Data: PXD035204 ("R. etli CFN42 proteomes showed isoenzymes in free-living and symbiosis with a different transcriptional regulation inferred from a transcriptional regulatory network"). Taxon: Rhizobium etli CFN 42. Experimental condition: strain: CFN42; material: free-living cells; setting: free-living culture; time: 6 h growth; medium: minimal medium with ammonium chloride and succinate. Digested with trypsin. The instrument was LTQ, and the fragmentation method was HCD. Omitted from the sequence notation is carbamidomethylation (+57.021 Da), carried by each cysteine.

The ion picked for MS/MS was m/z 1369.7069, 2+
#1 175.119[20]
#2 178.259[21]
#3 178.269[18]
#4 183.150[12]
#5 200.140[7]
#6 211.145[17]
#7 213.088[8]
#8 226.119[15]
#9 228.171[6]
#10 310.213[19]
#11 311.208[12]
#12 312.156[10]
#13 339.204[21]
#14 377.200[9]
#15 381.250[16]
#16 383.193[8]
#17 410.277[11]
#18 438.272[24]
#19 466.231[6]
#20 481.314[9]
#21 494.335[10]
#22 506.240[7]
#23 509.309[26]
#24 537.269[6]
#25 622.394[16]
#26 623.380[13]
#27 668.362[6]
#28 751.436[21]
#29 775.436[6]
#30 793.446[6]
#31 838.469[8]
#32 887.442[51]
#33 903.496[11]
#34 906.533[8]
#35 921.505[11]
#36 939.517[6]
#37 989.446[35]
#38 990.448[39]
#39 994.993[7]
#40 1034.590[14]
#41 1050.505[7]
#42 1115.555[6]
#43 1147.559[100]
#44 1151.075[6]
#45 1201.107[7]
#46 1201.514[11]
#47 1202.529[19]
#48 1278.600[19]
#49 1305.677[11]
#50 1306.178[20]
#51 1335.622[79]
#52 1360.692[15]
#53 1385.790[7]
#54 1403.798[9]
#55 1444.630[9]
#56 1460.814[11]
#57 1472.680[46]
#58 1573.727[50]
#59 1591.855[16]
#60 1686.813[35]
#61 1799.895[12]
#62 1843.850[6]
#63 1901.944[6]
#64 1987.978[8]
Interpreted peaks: y1 +R = 175.12; y3 +MA = 377.20; y4 +E = 506.24; y8 = 887.44; y9 +Y = 1050.51; y10 +P = 1147.56; y11 +M = 1278.60; y12 +G = 1335.62; y13 +H = 1472.68; y14 +T = 1573.73; y15 +I = 1686.81; y16 +I = 1799.90; y18 +ST = 1987.98; y20 2+ +LE = 1115.56; y21 2+ +A = 1151.08; y24 2+ +PLV = 1305.68; b3 +GAP = 226.12; b4 +L = 339.20; b5 +V = 438.27; b6 +A = 509.31; b7 +L = 622.39; b8 +E = 751.44; b9 +S = 838.47; b10 +T = 939.52; b14 = 1403.80; b15 +G = 1460.81; b16 +M = 1591.86; b10-H2O = 921.51; b11-H2O = 1034.59; b14-H2O = 1385.79; a4 = 311.21; a5 = 410.28; a6 = 481.31; parent-H2O 2+ = 1360.69; int. PL-CO = 183.15; int. PL = 211.15; int. PLV = 310.21; int. APLV = 381.25; int. PLVAL = 494.34; int. PLVALE = 623.38; y24 2+ iso1 = 1306.18
Likeliest peptide: GAPLVALESTIITHGMPYPGNIEMAR (prob. 99%)
Chemical formula: C121H196N32O36S2 | Precursor mass error: +2.2 ppm | Matched intensity: 75% | Bond coverage: 20 of 25 | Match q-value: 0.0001 | Organism: Rhizobium etli | Neutral mass: 2737.399 Da